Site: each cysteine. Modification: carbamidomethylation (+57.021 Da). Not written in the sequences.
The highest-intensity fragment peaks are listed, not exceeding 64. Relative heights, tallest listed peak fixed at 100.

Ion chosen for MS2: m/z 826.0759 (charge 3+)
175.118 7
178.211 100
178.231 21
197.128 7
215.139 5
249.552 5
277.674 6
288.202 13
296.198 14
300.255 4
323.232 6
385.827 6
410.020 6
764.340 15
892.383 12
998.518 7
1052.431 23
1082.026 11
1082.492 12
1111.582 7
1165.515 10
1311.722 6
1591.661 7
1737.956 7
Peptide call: ITVPDK(+114.04)TSLELLCQGCSGDIR
Chance of being right: 90%
Formula: C102H174N30O37S2
Monoisotopic mass: 2475.2098 Da
Explained intensity: 39%
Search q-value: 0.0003
Protein match: Cell cycle checkpoint protein RAD17 (RAD17, O75943)
Protein's organism: Homo sapiens
Order not fixed by the main ion series: I1-T2, P4-L11, G15-D19
What each peak is:
175.118 y1+
288.202 y2+
764.340 y7+
892.383 y8+
1052.431 y9+
1165.515 y10+
1082.026 y18++
215.139 b2+
1311.722 b11+
197.128 b2-H2O+
296.198 b3-H2O+

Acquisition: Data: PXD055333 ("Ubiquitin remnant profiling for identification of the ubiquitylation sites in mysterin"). The sample was taken from Homo sapiens. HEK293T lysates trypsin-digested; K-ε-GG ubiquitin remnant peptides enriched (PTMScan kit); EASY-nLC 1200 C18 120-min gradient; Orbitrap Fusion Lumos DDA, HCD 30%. Digestion of the proteins employed trypsin. Note that the data were acquired on Orbitrap Fusion Lumos with HCD fragmentation.